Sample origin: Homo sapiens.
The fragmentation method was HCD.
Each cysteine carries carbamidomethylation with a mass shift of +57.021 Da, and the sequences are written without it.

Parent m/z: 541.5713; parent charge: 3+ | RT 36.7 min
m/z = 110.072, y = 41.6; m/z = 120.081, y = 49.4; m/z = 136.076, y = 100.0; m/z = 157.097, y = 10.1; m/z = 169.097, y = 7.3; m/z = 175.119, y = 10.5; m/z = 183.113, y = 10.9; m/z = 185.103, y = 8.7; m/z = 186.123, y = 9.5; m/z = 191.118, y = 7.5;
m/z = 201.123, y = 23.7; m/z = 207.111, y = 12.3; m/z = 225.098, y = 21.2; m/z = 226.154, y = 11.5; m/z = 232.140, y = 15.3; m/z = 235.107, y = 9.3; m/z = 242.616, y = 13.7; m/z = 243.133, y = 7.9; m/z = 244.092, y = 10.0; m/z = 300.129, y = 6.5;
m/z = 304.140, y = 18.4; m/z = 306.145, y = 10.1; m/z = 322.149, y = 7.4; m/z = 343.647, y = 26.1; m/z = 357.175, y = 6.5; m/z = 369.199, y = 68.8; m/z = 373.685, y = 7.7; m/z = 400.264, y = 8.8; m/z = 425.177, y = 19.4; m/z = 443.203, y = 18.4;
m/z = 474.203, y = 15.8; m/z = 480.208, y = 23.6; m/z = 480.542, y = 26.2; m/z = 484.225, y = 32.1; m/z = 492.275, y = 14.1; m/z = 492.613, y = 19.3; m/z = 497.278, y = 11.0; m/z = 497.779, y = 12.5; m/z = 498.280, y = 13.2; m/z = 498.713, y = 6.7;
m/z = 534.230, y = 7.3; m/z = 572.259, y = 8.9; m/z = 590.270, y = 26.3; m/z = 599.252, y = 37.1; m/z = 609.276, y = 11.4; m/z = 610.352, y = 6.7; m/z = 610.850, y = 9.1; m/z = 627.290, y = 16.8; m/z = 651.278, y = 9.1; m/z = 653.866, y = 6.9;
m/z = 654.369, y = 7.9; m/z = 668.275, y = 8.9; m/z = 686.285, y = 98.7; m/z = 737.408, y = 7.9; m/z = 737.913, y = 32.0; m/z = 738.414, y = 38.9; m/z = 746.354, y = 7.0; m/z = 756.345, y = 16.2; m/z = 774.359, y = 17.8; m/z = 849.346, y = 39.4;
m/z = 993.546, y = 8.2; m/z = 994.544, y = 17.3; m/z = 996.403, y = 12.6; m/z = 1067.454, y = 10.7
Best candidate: SPHSFAFYSDDHGR
Reliability: 99%
Modified residues: none | Elemental formula: C72H95N21O23 | Calculated mass: 1621.6910 Da | Mass error: +0.7 ppm | Intensity explained: 68% | Cleavages seen: 11 of 13 | Stretches of unproven order: S1-P2, S4-F5
Ions assigned: 110.07: imm H | 120.08: imm F | 136.08: imm Y | 157.10: a2+ | 175.12: y1+ | 185.10: y3++ | 207.11: SF-CO internal | 225.10: HS internal | 232.14: y2+ | 235.11: SF internal | 242.62: y4++ | 300.13: y5++ | 304.14: b3-H2O+ | 306.15: SFA internal | 322.15: b3+ | 343.65: y6++ | 369.20: y3+ | 425.18: y7++ | 443.20: HSFA internal | 480.21: y12+++ | 480.54: y12+++ iso1 | 484.23: y4+ | 498.71: y8++ | 534.23: y9++ | 599.25: y5+ | 609.28: b6-H2O+ | 627.29: b6+ | 651.28: y11++ | 668.28: y6-H2O+ | 686.29: y6+ | 756.35: b7-H2O+ | 774.36: b7+ | 849.35: y7+ | 1067.45: y9+